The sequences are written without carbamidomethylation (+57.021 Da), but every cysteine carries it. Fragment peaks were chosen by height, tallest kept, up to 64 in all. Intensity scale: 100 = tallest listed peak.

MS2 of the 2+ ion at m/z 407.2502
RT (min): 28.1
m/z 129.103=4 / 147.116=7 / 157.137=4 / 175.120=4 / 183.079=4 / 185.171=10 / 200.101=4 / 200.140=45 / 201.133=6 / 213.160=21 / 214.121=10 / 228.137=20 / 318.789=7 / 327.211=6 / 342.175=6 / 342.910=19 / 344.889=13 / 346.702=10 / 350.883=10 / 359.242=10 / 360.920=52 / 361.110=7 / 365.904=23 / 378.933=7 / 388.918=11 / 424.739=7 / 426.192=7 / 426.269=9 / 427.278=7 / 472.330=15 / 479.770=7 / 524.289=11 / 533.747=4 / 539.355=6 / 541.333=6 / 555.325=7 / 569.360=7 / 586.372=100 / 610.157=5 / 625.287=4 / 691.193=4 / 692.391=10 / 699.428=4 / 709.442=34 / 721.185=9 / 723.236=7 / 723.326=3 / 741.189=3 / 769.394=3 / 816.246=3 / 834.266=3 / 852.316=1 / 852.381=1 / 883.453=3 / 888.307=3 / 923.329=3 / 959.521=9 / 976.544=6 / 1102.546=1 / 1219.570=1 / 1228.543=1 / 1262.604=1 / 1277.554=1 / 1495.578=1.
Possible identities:
* NLNLALR (fair)
Matched peaks: 175.120 -> y1; 200.140 -> a2; 228.137 -> b2; 342.175 -> b3; 359.242 -> y3; 472.330 -> y4; 586.372 -> y5

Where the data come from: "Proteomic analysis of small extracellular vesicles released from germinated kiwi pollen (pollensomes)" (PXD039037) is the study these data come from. Organism(s): Actinidia chinensis. Experimental condition: material: extracellular vesicles from pollen; treatment: germinated pollen; medium: germination medium (10% sucrose, boric acid, calcium nitrate). The protease used was trypsin. Instrument | TripleTOF 6600.